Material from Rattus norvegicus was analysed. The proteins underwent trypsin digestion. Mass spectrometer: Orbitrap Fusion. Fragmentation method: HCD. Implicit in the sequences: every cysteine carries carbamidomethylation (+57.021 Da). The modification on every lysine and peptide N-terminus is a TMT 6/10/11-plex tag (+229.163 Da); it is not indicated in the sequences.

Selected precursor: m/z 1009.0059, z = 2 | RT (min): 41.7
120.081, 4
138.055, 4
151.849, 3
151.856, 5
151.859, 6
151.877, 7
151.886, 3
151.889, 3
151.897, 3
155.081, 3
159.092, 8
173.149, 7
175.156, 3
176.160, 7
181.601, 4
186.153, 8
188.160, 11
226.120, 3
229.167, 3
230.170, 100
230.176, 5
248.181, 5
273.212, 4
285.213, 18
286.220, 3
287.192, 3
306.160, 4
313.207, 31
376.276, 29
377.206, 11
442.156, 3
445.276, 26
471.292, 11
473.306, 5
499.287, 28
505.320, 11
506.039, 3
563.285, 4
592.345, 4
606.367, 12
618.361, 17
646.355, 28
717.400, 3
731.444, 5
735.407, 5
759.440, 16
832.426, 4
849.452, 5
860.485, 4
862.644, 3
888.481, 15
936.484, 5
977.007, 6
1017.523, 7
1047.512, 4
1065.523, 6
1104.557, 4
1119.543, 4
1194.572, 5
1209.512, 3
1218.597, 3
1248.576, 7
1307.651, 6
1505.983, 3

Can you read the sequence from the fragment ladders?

The precursor ion (m/z 1009.0059, charge 2+) has a neutral mass of 2015.997 Da.

y fragments, read from the C-terminus, starting with one water and one proton (19.018):
y1 376.276: +357.258 = K(+229.16)
y2 505.320: +129.044 = E
y3 606.367: +101.047 = T
y4 735.407: +129.040 = E
y5 849.452: +114.045 = N
y6 936.484: +87.032 = S
y7 1065.523: +129.039 = E
y8 1194.572: +129.049 = E
y9 1307.651: +113.079 = L/I
Last y -> MH+ (whole peptide): 709.35 = a gap that this step does not resolve

Starting from a proton (1.007), the b series reads from the N-terminus:
b1 377.206: +376.199 = M(+15.99) with the terminal +229.16
b2 563.285: +186.079 = W

Between the cleavages of b 563.285 and y 1307.651, by the precursor mass: 147.08 = F

We match the spectrum to M[+15.9949]WFLEESNETEK, calculated mass 2015.992 Da. The masses do not tell L from I, so that choice is not read from the ladders.

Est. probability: 99%
Peak annotations:
120.081,imm. F
159.092,imm. W
230.170,tag ion
376.276,y1
377.206,b1
499.287,b2-CH4SO
505.320,y2
563.285,b2
606.367,y3
646.355,b3-CH4SO
717.400,y4-H2O
735.407,y4
759.440,b4-CH4SO
832.426,y5-NH3
849.452,y5
888.481,b5-CH4SO
936.484,y6
977.007,prec-CH4SO 2+
1017.523,b6-CH4SO
1047.512,y7-H2O
1065.523,y7
1104.557,b7-CH4SO
1194.572,y8
1218.597,b8-CH4SO
1307.651,y9